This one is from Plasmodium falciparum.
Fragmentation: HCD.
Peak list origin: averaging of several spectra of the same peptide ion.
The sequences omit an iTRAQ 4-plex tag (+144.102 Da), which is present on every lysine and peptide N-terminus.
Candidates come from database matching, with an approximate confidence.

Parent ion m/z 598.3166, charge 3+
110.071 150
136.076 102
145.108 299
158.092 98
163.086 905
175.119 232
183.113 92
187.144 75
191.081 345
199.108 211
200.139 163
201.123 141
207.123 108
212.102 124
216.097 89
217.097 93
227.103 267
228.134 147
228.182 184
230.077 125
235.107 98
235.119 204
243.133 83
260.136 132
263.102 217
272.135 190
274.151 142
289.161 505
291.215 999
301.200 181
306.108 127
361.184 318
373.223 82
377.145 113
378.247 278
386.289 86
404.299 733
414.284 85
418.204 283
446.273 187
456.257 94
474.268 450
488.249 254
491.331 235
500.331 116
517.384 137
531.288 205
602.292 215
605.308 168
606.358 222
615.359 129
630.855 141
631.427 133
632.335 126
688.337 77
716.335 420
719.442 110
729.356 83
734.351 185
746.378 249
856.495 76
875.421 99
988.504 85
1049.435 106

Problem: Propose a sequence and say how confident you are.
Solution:
1) DLDNNMSDLNILK (99%)

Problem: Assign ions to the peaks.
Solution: 145.108 tag ion, 260.136 b1, 291.215 y1, 373.223 b2, 386.289 y2-H2O, 404.299 y2, 488.249 b3, 517.384 y3, 602.292 b4, 631.427 y4, 688.337 a5, 716.335 b5, 1049.435 b8

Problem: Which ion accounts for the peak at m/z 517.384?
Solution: m/z 517.384 corresponds to y3, i.e. the last 3 residues (ILK), charge 1+.

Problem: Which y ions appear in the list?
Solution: y1, y2, y3 and y4.